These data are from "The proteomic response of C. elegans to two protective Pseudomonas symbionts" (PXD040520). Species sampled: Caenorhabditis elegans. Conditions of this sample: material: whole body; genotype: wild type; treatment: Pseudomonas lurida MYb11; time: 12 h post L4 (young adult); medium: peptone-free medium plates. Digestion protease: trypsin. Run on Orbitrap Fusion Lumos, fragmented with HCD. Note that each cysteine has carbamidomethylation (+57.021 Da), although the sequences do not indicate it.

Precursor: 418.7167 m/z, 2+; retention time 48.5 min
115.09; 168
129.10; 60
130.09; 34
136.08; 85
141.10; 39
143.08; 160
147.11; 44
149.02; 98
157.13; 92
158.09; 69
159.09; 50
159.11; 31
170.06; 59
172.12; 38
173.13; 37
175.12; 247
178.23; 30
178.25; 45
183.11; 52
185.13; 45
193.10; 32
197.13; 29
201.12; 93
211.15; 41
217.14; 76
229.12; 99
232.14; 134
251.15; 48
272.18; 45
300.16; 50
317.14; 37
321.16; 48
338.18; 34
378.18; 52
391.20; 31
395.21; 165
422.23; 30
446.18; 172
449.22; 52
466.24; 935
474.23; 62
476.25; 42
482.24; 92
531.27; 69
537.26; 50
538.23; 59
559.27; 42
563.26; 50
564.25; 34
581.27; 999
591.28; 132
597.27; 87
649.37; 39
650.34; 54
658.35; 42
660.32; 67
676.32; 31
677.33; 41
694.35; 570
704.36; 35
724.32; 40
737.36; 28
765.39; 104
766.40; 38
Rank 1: AALDAGYR [almost certain, 99%]
PTMs: none
Molecular formula: C36H57N11O12
Precursor error: +0.0 ppm
Matched intensity: 65%
Bonds covered: 7 of 7
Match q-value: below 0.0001
Taxon: Caenorhabditis elegans
Observed mass: 835.419 Da
Residues whose order the peaks leave open: none
Peak labels:
115.09: a2
136.08: Imm-Y
143.08: b2
157.13: internal AL-CO
158.09: y1-NH3
175.12: y1
185.13: internal AL
201.12: internal LD-CO
229.12: internal LD
300.16: internal ALD
321.16: y2-NH3
338.18: y2
378.18: y3-NH3
395.21: y3
449.22: y4-NH3
466.24: y4
563.26: y5-H2O
564.25: y5-NH3
581.27: y5
677.33: y6-NH3
694.35: y6
765.39: y7